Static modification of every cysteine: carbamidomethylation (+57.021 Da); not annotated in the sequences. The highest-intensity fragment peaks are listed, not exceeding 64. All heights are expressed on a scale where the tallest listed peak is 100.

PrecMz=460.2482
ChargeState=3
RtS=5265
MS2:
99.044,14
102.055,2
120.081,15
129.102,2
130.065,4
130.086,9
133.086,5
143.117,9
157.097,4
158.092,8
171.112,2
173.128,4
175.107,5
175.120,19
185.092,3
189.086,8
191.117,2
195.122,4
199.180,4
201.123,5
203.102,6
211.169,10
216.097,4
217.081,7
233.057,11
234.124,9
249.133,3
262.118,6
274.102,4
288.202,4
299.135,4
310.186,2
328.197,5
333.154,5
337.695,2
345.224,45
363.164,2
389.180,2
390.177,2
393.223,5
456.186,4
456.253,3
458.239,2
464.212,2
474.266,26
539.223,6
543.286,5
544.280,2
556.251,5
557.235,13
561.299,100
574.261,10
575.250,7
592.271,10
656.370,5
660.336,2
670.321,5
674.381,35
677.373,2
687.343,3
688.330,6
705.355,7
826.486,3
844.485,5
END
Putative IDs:
1. TTNFAGILSQ[Deamidated]GLR	0.99
Mods: deamidation on Q10
Chemical formula: C60H99N17O20
Calculated monoisotopic mass: 1377.7252 Da
Precursor error: -1.8 ppm
Bonds covered: 10 of 12
Species: Homo sapiens
Observed mass: 1377.723 Da
Annotated peaks: 175.120: y1, 288.202: y2, 345.224: y3, 474.266: y4, 561.299: y5, 674.381: y6, 337.695: y6++, 844.485: y8, 203.102: b2, 464.212: b4, 592.271: b6, 705.355: b7, 158.092: y1-NH3, 328.197: y3-NH3, 456.253: y4-H2O, 543.286: y5-H2O, 656.370: y6-H2O, 185.092: b2-H2O, 299.135: b3-H2O, 574.261: b6-H2O, 575.250: b6-NH3, 687.343: b7-H2O, 688.330: b7-NH3, 175.107: a2, 143.117: int(GI-CO), 171.112: int(GI), 173.128: int(LS-CO), 189.086: int(SQ[Deamidated]-CO), 201.123: int(LS), 216.097: int(TN), 217.081: int(SQ[Deamidated]), 234.124: int(NF-CO), 262.118: int(NF), 274.102: int(SQ[Deamidated]G), 333.154: int(NFA), 363.164: int(TNF), 390.177: int(NFAG), 120.081: imm F

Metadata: Taxon: Homo sapiens. Sample conditions: method: label-free. Proteolysis was carried out with trypsin. The experiment used HCD for fragmentation.